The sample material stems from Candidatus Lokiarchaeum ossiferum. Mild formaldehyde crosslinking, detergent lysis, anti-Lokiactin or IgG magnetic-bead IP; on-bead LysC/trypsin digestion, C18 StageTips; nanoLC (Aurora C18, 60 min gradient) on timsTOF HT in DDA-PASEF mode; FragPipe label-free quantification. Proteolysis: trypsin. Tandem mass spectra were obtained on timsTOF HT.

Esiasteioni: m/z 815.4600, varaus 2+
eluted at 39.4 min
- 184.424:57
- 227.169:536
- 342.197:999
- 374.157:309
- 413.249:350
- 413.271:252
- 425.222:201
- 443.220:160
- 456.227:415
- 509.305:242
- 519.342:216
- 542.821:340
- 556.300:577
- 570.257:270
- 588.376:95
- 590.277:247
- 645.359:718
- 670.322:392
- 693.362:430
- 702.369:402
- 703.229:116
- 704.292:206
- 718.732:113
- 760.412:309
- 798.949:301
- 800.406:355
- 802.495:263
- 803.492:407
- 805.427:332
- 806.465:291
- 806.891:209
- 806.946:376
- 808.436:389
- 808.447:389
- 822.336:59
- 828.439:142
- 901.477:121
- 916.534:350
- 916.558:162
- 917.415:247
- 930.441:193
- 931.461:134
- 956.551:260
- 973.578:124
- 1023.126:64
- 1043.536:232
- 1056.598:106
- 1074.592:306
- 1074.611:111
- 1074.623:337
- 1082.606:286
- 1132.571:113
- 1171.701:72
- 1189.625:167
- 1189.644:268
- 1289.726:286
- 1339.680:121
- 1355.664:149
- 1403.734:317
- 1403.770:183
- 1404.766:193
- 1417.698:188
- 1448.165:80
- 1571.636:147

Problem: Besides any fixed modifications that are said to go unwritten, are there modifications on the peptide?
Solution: Negative.

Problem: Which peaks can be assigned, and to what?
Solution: b3+ = 342.197, b5+ = 556.300, y5+ = 588.376, y13-H2O++ = 693.362, y13++ = 702.369, y7+ = 802.495, precursor-H2O++ = 806.465, precursor-NH3++ = 806.946, y8+ = 916.558, y9-NH3+ = 956.551, y9+ = 973.578, y10-H2O+ = 1056.598, y10+ = 1074.611, y11+ = 1189.644, y13+ = 1403.734

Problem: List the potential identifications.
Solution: LIDVDTGNTIAEIKK
Assignment confidence: 99%

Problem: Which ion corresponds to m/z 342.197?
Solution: m/z 342.197 is labelled b3+, which refers to the first 3 residues (LID), charge 1+.